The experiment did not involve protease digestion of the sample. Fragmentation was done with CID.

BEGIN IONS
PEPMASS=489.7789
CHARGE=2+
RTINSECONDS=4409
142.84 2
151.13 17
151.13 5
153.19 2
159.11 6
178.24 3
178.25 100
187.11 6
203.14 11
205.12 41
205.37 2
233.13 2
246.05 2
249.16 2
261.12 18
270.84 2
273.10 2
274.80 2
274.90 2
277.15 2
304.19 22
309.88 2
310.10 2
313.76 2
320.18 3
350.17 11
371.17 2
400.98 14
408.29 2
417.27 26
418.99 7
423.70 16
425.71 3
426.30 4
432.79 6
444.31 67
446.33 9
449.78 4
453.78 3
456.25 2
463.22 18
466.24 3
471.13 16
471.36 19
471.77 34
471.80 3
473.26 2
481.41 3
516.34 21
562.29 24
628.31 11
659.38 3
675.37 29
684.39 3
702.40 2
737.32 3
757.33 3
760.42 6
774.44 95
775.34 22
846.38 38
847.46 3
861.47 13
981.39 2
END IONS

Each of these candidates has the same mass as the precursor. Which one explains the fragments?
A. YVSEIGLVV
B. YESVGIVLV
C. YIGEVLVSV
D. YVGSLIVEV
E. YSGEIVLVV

C, that is, YIGEVLVSV. Matched b and y ions per candidate: 2 for A, 1 for B, 11 for C, 1 for D and 1 for E.

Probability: 99%
Explained peaks:
205.12 y2 +SV
304.19 y3 +V
417.27 y4 +L
516.34 y5 +V
702.40 y7 +GE
277.15 b2 +YI
463.22 b4 +GE
562.29 b5 +V
675.37 b6 +L
774.44 b7 +V
861.47 b8 +S
187.11 y2-H2O
684.39 y7-H2O
249.16 a2